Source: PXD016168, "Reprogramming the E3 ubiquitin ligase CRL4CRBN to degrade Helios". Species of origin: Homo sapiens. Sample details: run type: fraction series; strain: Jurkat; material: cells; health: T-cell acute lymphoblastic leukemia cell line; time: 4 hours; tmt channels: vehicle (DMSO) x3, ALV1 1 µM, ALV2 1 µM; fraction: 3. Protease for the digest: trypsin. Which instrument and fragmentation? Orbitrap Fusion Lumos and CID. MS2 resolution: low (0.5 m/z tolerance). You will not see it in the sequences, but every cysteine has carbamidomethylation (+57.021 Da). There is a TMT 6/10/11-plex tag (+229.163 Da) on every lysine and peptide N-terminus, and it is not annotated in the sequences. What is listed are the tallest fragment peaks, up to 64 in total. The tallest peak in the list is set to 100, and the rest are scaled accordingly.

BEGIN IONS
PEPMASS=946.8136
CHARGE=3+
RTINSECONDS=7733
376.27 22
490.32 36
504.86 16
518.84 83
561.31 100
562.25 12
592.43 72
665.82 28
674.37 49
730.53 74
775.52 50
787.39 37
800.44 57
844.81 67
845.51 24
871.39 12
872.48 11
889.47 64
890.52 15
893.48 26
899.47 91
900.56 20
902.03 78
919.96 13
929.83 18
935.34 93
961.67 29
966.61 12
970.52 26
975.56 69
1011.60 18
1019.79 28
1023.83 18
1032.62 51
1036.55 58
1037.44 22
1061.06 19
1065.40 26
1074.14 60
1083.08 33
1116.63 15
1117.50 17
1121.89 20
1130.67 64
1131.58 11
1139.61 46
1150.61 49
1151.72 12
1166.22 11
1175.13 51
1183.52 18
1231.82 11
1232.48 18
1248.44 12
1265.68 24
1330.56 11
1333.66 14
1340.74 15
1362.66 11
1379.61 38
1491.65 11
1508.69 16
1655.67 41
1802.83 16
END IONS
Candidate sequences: {"NVNNEVHFFENN(+0.98)NFNTIANK": "80%", "NVNNEVHFFENNN(+0.98)FNTIANK": "10%"}
Protein: Eukaryotic translation initiation factor 2A (EIF2A, Q9BY44)
Species: Homo sapiens
Observed mass: 2837.419 Da
Annotation (first sequence):
ion	m/z
y1	376.27
y2	490.32
b7 2+ or y7 2+	518.84
y3	561.31
y3 M+1	562.25
b8 2+	592.43
b9 2+	665.82
y4	674.37
b10 2+	730.53
y5	775.52
b11 2+	787.39
b5	800.44
b12 2+	844.81
y6-H2O or a6	871.39
y6	889.47
y6 M+1	890.52
b6	899.47
b6 M+1	900.56
y13 2+ or b13 2+	902.03
y14-H2O 2+	961.67
b14-H2O 2+	966.61
y14 2+	970.52
b14 2+	975.56
y15 2+	1019.79
b15 2+	1032.62
y7	1036.55
y7 M+1	1037.44
b16-H2O 2+	1074.14
b16 2+	1083.08
b17-H2O 2+	1130.67
b17 2+	1139.61
y8	1150.61
y8 M+1	1151.72
b18-H2O 2+	1166.22
b18 2+	1175.13
b8	1183.52
b19 2+	1232.48
y19 2+	1248.44
y9	1265.68
b9	1330.56
y10-NH3	1362.66
y10	1379.61
y11-NH3	1491.65
y11	1508.69
y12	1655.67
y13 or b13	1802.83